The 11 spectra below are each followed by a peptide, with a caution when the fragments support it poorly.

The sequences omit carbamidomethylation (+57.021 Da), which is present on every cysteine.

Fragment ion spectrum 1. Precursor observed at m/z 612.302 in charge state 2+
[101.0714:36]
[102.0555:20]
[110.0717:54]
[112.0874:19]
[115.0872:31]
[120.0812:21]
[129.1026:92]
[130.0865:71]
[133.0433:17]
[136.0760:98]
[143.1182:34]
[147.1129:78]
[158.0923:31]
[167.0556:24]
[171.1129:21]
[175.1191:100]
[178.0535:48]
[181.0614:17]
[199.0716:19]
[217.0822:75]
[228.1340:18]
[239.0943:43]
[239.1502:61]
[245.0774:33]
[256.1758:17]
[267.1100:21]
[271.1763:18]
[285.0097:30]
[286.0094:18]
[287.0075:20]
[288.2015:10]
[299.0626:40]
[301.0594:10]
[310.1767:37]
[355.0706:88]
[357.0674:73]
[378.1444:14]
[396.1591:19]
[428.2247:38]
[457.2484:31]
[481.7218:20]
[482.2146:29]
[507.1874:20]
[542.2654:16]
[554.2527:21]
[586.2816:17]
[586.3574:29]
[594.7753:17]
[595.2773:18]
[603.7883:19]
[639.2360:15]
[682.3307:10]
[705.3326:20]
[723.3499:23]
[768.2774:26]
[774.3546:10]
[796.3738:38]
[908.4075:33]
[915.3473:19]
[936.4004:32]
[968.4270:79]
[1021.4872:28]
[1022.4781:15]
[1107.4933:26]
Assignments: y1 +R (175.12); y2 +L (288.20); y5 +YCA (682.33); y6 +N (796.37); y8 +GD (968.43); b2 +VR (256.18); b4 +GD (428.22); b5 +N (542.27); b6 +Y (705.33); b8 +CA (936.40); y1-NH3 (158.09); y2-NH3 (271.18); y9-NH3 (1107.49); y9-NH3++ (554.25); b2-NH3 (239.15); a8 (908.41); parent-NH3++ (603.79); imm(R-NH3) (112.09); imm(C(cam)) (133.04); imm(Y) (136.08)
First choice: VRGDNYCALR (confident)
Calculated mass: 1222.5877 Da
Source protein: Ubiquitin thioesterase otulin (OTULIN, Q96BN8)
Species: Homo sapiens

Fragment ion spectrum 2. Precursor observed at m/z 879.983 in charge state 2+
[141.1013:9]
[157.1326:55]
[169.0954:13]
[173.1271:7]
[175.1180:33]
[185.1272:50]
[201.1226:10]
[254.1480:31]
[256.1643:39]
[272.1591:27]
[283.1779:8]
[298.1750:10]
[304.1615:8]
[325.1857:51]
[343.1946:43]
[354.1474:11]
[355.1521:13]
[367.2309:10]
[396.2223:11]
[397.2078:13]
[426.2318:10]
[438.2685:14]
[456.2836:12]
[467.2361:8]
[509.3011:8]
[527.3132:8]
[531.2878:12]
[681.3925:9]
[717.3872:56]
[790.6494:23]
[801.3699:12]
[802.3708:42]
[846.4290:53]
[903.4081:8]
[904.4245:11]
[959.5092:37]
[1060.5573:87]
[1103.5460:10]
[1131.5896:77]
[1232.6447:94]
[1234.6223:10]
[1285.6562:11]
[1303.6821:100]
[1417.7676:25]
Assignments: y1 +R (175.12); y2 +E (304.16); y4 +VQ (531.29); y6 +SV (717.39); y7 +E (846.43); y8 +L (959.51); y9 +T (1060.56); y10 +A (1131.59); y11 +T (1232.64); y12 +A (1303.68); b2 +AL (185.13); b3 +A (256.16); b4 +S (343.19); b5 +L (456.28); b6 +A (527.31); y12-H2O (1285.66); b4-H2O (325.19); b5-H2O (438.27); b6-H2O (509.30); b8-H2O (681.39); a2 (157.13); int. SL-CO (173.13); int. SL (201.12); int. LAS-H2O (254.15); int. LAS (272.16)
First choice: ALASLATATLESVVQER (confident)
Calculated mass: 1757.9523 Da
Source protein: DNA-directed RNA polymerase III subunit RPC3 (POLR3C, Q9BUI4)
Species: Homo sapiens

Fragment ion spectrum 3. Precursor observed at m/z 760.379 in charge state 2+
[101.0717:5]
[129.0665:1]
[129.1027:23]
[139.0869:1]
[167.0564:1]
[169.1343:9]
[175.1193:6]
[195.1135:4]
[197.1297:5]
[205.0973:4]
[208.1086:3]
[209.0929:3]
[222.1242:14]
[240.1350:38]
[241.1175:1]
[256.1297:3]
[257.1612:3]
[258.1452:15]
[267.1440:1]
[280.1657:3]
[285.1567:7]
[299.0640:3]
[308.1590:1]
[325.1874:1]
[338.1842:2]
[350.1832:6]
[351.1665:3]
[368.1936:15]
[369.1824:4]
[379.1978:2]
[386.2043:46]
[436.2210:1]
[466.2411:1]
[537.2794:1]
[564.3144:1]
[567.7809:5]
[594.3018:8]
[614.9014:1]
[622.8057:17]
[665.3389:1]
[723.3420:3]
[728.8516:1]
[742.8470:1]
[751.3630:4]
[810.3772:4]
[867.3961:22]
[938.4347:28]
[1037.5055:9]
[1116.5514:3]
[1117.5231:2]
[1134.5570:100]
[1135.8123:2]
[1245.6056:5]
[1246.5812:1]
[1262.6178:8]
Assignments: y1 +R (175.12); y2 +Y (338.18); y3 +Q (466.24); y4 +A (537.28); y5 +G (594.30); y6 +E (723.34); y7 +S (810.38); y8 +G (867.40); y9 +A (938.43); y10 +V (1037.51); y11 +P (1134.56); y11++ (567.78); y12 +Q (1262.62); b2 +EK (258.15); b3 +Q (386.20); y11-H2O (1116.55); y11-NH3 (1117.52); y12-H2O++ (622.81); b2-H2O (240.14); b2-NH3 (241.12); b3-H2O (368.19); b3-NH3 (369.18); b5-H2O (564.31); int. AG (129.07); int. PV-CO (169.13); int. PV (197.13); int. KQ (257.16); int. QPV (325.19); imm(Q) (101.07)
First choice: EKQPVAGSEGAQYR (confident)
Calculated mass: 1518.7427 Da
Source protein: Testin (TES, Q9UGI8)
Species: Homo sapiens

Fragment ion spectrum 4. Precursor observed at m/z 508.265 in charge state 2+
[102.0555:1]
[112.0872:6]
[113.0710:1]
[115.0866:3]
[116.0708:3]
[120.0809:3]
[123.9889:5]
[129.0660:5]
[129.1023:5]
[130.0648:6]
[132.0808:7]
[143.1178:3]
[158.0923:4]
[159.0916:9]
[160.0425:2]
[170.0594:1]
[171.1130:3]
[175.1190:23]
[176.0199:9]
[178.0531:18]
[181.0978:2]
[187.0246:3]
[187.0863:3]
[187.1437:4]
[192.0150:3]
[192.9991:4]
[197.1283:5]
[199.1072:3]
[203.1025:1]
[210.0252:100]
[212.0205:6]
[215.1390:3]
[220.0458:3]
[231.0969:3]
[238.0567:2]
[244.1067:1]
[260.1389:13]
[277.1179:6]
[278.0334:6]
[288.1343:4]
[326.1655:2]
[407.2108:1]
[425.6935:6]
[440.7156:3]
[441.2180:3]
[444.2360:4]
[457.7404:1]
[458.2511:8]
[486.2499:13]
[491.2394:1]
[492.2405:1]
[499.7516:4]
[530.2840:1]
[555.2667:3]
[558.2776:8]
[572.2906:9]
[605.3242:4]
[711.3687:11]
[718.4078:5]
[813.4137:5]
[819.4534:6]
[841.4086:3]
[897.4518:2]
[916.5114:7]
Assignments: y1 +R (175.12); y3 +PW (458.25); y4 +N (572.29); y6++ +WR (457.74); b2 +TW (288.13); b3 +R (444.24); b4 +N (558.28); b6 +PW (841.41); y1-NH3 (158.09); y4-NH3 (555.27); y5-NH3 (711.37); y6-NH3 (897.45); a2 (260.14); a4 (530.28); a6 (813.41); parent-NH3++ (499.75); imm(R-NH3) (112.09); imm(W) (159.09)
First choice: TWRNPWR (confident)
Calculated mass: 1014.5148 Da
Source protein: Extracellular serine/threonine protein kinase FAM20C (FAM20C, Q8IXL6)
Species: Homo sapiens

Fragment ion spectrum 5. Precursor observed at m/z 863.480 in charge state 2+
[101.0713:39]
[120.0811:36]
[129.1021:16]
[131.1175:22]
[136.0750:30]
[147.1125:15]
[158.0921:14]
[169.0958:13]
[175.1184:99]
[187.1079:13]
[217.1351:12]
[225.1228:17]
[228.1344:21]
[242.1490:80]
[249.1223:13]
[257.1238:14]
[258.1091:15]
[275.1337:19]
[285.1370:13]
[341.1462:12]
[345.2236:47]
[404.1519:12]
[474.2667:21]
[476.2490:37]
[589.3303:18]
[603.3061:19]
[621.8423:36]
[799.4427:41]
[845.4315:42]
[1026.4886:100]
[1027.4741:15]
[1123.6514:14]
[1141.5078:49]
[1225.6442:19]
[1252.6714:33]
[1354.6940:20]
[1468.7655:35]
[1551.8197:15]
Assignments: y1 +R (175.12); y3 +VA (345.22); y4 +E (474.27); y5 +E (603.31); y7 +LE (845.43); y10++ +QLR (621.84); b2 +LQ (242.15); b9 (1123.65); b10 +E (1252.67); b13 +EVA (1551.82); y1-NH3 (158.09); y10-NH3 (1225.64); y11-NH3 (1354.69); b2-NH3 (225.12); int. EQ (258.11); imm(Q) (101.07)
First choice: LQLEQLRLEEEVAR (confident)
Calculated mass: 1724.9421 Da
Source protein: Inositol 1,4,5-trisphosphate receptor-interacting protein (ITPRIP, Q8IWB1)
Species: Homo sapiens

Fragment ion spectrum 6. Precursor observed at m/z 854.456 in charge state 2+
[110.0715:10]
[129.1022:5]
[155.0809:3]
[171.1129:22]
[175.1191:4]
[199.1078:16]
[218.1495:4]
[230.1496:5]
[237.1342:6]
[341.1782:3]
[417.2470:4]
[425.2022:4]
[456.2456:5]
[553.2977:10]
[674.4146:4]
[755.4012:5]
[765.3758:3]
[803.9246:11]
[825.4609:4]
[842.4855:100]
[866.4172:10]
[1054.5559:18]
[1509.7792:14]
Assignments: y1 +R (175.12); y7 (842.49); y9 +PD (1054.56); y13 (1509.78); y13++ (755.40); y14++ +P (803.92); b2 +TP (199.11); b4 +PE (425.20); b8 (866.42); y7-NH3 (825.46); a2 (171.11); int. TK (230.15); int. KPD (341.18); int. PETK (456.25); int. PPETK (553.30)
First choice: TPPETKPDPPVNFLR (probable)
Calculated mass: 1706.8992 Da
Source protein: Protein-L-isoaspartate O-methyltransferase domain-containing protein 2 (PCMTD2, Q9NV79)
Species: Homo sapiens

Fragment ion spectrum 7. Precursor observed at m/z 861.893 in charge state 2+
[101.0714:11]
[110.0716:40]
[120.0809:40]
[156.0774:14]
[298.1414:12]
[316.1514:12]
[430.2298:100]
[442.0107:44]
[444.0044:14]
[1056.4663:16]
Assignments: y4 (430.23); y9 (1056.47); b3 +LSD (316.15); b3-H2O (298.14); imm(H) (110.07); imm(F) (120.08)
First choice: LSDFGFSCHLEPGEK (possible)

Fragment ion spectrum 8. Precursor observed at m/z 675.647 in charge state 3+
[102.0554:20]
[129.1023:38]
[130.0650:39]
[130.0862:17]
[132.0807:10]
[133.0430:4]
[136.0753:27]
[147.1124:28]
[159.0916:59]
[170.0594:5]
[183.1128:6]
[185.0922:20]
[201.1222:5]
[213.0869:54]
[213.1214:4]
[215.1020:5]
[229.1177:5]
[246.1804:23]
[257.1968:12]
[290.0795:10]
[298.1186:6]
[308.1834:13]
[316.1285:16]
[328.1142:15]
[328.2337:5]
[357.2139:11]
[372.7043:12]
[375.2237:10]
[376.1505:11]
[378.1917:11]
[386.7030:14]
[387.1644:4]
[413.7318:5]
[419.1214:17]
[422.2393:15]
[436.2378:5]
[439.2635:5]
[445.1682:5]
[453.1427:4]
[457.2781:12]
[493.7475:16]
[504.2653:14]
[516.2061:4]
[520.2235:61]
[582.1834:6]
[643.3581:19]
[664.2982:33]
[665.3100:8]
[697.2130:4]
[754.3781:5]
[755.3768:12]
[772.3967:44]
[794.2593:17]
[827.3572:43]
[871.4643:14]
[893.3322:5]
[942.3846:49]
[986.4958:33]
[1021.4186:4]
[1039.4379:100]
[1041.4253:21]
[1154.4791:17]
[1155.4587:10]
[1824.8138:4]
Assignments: y1 +K (147.11); y2 +V (246.18); y3 +E (375.22); y4 +E (504.27); y5 +C (664.30); y6 +Y (827.36); y7 +D (942.38); y8 +P (1039.44); y8++ (520.22); y9 +D (1154.48); b2 +KK (257.20); b2++ (129.10); b3 +A (328.23); b4 +E (457.28); b5 +W (643.36); b6 +E (772.40); b6++ (386.70); b7 +V (871.46); b7++ (436.24); b8 +D (986.50); b8++ (493.75); y1-NH3 (130.09); y3-H2O (357.21); y8-H2O (1021.42); b4-H2O (439.26); b6-H2O (754.38); b6-NH3 (755.38); b6-NH3++ (378.19); int. DP-CO (185.09); int. EV-CO (201.12); int. DP (213.09); int. VD (215.10); int. EV (229.12); int. CE (290.08); int. EW-H2O (298.12); int. EW (316.13); int. DPD (328.11); int. PDY (376.15); int. AEW (387.16); int. CEE (419.12); int. EWE (445.17); int. YCE (453.14); int. AEWE (516.21); int. YCEE (582.18); int. PDYCEE (794.26); imm(E) (102.06); imm(C(cam)) (133.04); imm(Y) (136.08); imm(W) (159.09)
First choice: KKAEWEVDPDYCEEVK (confident)
Calculated mass: 2023.9197 Da
Source protein: Extracellular serine/threonine protein kinase FAM20C (FAM20C, Q8IXL6)
Species: Homo sapiens

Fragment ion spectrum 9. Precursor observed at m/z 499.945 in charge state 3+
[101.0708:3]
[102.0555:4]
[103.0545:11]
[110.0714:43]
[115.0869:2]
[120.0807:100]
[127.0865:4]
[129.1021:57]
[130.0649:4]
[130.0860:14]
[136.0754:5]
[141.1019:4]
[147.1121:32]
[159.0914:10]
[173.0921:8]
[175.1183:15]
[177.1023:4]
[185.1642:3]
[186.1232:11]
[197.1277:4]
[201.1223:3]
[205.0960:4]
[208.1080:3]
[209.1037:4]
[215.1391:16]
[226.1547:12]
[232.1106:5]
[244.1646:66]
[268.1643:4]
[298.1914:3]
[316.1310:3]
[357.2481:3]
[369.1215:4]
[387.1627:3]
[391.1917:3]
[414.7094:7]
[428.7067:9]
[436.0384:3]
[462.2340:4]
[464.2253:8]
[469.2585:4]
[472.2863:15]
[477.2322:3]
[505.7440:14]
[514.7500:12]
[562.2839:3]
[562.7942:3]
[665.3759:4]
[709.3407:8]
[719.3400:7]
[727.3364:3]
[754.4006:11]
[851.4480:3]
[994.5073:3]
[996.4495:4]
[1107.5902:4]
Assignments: y1 +K (147.11); y2 +P (244.16); y3 +I (357.25); b2 +FG (205.10); b4 +KE (462.23); b7++ +WAH (428.71); b8++ +A (464.23); b9++ +T (514.75); y1-H2O (129.10); y1-NH3 (130.09); y2-H2O (226.15); b9-H2O++ (505.74); b10-H2O++ (562.28); a2 (177.10); int. AT (173.09); int. GK (186.12); int. TI-H2O (197.13); int. AH (209.10); int. TI (215.14); int. EWA (387.16); imm(E) (102.06); imm(H) (110.07); imm(F) (120.08); imm(W) (159.09)
First choice: FGKEWAHATIIPK (confident)
Calculated mass: 1496.8140 Da
Source protein: Serine/threonine-protein phosphatase 2A 65 kDa regulatory subunit A alpha isoform (PPP2R1A, P30153)
Species: Homo sapiens

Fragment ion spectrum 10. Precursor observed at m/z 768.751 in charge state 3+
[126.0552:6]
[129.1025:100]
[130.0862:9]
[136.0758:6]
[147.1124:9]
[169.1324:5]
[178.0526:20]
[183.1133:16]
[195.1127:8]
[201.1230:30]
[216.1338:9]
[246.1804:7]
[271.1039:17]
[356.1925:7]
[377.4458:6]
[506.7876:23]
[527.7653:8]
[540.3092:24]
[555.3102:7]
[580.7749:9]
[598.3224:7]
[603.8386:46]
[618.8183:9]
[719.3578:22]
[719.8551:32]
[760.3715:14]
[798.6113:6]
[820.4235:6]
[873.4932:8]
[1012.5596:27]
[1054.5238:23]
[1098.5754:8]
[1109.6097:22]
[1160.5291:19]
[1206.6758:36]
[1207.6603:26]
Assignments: y1 +K (147.11); y2 +V (246.18); y9 (1012.56); y9++ (506.79); y10 +P (1109.61); y10++ (555.31); y11 +P (1206.68); y11++ (603.84); y16++ (873.49); b10 (1098.58); b11++ +P (598.32); y1-H2O (129.10); y1-NH3 (130.09); a2 (201.12); int. PVSQK (540.31)
First choice: EVDSKPVSQKPPPPSEKVEVK (probable)
Calculated mass: 2303.2373 Da
Source protein: BAG family molecular chaperone regulator 3 (BAG3, O95817)
Species: Homo sapiens

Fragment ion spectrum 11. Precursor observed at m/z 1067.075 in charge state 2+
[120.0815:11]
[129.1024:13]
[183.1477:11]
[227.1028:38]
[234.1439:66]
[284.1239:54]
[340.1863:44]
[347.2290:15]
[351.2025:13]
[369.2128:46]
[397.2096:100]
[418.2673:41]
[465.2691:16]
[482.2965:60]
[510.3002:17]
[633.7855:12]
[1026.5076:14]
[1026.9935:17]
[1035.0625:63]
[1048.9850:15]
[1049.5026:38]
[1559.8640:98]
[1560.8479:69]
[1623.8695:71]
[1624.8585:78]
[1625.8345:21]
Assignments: y2 +SK (234.14); y3 +L (347.23); y4 +A (418.27); y14 (1623.87); b4 (397.21); b5 +I (510.30); y1-H2O (129.10); y14-CH4SO (1559.86); a4 (369.21); a5 (482.30); int. GPE (284.12); int. PEI (340.19); imm(F) (120.08)
First choice: LGPEIPLAM(+15.99)DRFPYVALSK (probable)
Calculated mass: 2132.1340 Da
Source protein: Alkaline phosphatase, placental type (ALPP, P05187)
Species: Homo sapiens

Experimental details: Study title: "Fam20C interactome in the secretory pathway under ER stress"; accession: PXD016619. The specimen is from Homo sapiens. The study asks how the secretory pathway kinase Fam20C acts during ER stress. HepG2 cells expressing FLAG-tagged Fam20C were treated with DMSO or thapsigargin, and Fam20C-interacting proteins were immunoprecipitated and identified by LC-MS/MS. PDI immunoprecipitates were also analysed to map phosphorylation sites. Conditions of this sample: strain: HepG2; material: cells; genotype: FLAG-tagged Fam20C overexpression; extract: anti-FLAG immunoprecipitation, in-gel digest. Cleaved with trypsin. Mass spectrometer: Q Exactive. Fragmentation method: HCD.